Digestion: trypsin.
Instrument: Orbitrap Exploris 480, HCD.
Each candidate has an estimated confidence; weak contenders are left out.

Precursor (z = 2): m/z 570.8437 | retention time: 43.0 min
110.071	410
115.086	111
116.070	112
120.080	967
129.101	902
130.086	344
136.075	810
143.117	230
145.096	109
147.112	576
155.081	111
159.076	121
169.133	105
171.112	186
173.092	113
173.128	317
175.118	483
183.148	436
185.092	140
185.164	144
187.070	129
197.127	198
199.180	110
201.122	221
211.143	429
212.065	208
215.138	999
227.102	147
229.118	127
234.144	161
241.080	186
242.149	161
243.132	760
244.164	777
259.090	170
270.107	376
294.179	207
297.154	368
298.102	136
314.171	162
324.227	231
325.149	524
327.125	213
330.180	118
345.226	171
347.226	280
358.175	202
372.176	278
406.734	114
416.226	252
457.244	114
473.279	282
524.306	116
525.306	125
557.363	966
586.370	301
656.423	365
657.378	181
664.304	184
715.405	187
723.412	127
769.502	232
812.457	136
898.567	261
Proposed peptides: {"LEEIVPIISK": "very high, 99%"}
Molecular formula: C53H93N11O16
Monoisotopic mass: 1139.6802 Da
Cleavages seen: 7 of 9
Observed mass: 1139.673 Da
Annotated peaks: y1-H2O = 129.10; y1-NH3 = 130.09; y1 = 147.11; a2 = 215.14; y2 = 234.14; b2 = 243.13; int PII = 324.23; y3 = 347.23; b3 = 372.18; y5 = 557.36; y6 = 656.42; y8 = 898.57